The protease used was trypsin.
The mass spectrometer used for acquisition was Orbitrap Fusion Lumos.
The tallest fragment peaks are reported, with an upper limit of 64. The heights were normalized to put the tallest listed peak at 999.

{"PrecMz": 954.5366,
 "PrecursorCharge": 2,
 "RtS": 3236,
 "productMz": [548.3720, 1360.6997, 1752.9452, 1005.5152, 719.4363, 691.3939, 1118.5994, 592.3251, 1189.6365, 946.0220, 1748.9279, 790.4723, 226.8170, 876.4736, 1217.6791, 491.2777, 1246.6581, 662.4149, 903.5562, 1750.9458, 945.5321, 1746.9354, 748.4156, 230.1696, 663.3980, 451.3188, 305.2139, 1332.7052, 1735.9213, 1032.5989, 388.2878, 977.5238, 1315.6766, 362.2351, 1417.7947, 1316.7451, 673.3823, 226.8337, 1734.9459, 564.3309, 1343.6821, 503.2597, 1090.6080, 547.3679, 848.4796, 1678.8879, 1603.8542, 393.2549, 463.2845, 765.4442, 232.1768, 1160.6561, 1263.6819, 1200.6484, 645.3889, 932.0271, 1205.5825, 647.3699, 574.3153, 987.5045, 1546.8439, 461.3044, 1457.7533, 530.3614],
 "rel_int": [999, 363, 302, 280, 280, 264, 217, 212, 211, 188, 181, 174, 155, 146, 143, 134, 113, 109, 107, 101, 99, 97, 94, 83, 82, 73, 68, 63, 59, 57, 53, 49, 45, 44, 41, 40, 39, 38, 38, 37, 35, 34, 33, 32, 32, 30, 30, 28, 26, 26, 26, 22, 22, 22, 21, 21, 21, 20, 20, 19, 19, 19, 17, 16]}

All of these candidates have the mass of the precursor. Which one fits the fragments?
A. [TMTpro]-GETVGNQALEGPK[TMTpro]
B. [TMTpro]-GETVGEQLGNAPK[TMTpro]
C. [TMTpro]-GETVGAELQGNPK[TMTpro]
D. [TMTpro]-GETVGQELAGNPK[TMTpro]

It's D: [TMTpro]-GETVGQELAGNPK[TMTpro]. Matches (b and y ions) = 14 for A, 18 for B, 18 for C and 24 for D.

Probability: 0.99
Fragment matches: 451.3188 y1, 548.3720 y2, 662.4149 y3, 719.4363 y4, 790.4723 y5, 903.5562 y6, 1032.5989 y7, 1160.6561 y8, 1217.6791 y9, 1316.7451 y10, 1417.7947 y11, 1546.8439 y12, 362.2351 b1, 491.2777 b2, 592.3251 b3, 691.3939 b4, 748.4156 b5, 876.4736 b6, 1005.5152 b7, 1118.5994 b8, 1189.6365 b9, 1246.6581 b10, 1360.6997 b11, 1457.7533 b12, 530.3614 y2-H2O, 645.3889 y3-NH3, 1200.6484 y9-NH3, 574.3153 b3-H2O, 673.3823 b4-H2O, 987.5045 b7-H2O, 1343.6821 b11-NH3, 463.2845 a2, 564.3309 a3, 663.3980 a4, 848.4796 a6, 977.5238 a7, 1090.6080 a8, 1332.7052 a11, 945.5321 p-H2O²⁺, 946.0220 p-NH3²⁺, 305.2139 cleaved tag